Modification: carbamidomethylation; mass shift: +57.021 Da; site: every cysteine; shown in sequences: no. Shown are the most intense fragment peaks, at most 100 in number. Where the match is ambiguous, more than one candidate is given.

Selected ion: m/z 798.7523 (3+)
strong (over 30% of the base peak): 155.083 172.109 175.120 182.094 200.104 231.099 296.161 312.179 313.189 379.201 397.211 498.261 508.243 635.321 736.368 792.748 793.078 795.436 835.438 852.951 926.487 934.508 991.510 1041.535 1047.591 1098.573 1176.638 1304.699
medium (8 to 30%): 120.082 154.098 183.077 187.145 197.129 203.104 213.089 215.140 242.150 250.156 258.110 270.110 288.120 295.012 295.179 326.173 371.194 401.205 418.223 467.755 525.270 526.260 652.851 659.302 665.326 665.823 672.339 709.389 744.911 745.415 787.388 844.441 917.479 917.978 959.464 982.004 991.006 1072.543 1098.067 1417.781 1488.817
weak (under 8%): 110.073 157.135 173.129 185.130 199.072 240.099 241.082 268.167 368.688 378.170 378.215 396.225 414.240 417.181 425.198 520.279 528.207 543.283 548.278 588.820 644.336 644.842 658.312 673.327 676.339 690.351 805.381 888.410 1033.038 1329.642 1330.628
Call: QALTEFN[+0.9840]TAIQEIVVTHWHR, probability 99%
Precursor error: +9.3 ppm
Explained intensity: 86%
Backbone bonds with an ion: 18 of 19
Source protein: Endoribonuclease LACTB2 (LACTB2, Q53H82)
Location: 61-80
Order not fixed by the main ion series: Q1-A2
Assigned peaks:
H immonium 110.07
F immonium 120.08
internal AL-28 157.14
a2 172.11
y1 175.12
b2-18 182.09
b2-17 183.08
internal AL 185.13
internal LT-28 187.15
internal LT-18 197.13
b2 200.10
internal TE-28 203.10
internal TE-18 213.09
internal LT 215.14
internal TE 231.10
internal QE-18 240.10
internal IQ 242.15
internal QE 258.11
internal N[+0.9840]TA-18 270.11
internal N[+0.9840]TA 288.12
b3-18 295.18
b3-17 296.16
y2 312.18
b3 313.19
y5^2 368.69
internal IQE 371.19
internal TEF 378.17
b4-18 396.23
b4-17 397.21
internal N[+0.9840]TAI 401.21
b4 414.24
y6^2 418.22
internal THW 425.20
y7^2 467.76
y3 498.26
b5-18 525.27
b5-17 526.26
b5 543.28
y9^2 588.82
y4 635.32
y10-17^2 644.34
y10-17^2 isotope 644.84
y10^2 652.85
b6-18 672.34
b6-17 673.33
b6 690.35
y11^2 709.39
y5 736.37
y12^2 744.91
y12^2 isotope 745.42
p-18^3 792.75
p-17^3 793.08
y13^2 795.44
b7 805.38
y6 835.44
y14-17^2 844.44
y14^2 852.95
b8-18 888.41
y7-17 917.48
y15-17^2 917.98
y15^2 926.49
y7 934.51
y16-18^2 982.00
y16^2 991.01
y16^2 isotope 991.51
b18-18^2 1033.04
y17^2 1041.54
y8 1047.59
b10-18 1072.54
y18^2 1098.07
y18^2 isotope 1098.57
y9 1176.64
y10 1304.70
b12-18 1329.64
b12-17 1330.63
y11 1417.78
y12 1488.82

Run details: The sample was prepared from Homo sapiens. Protease used: trypsin. The spectra were recorded with HCD fragmentation.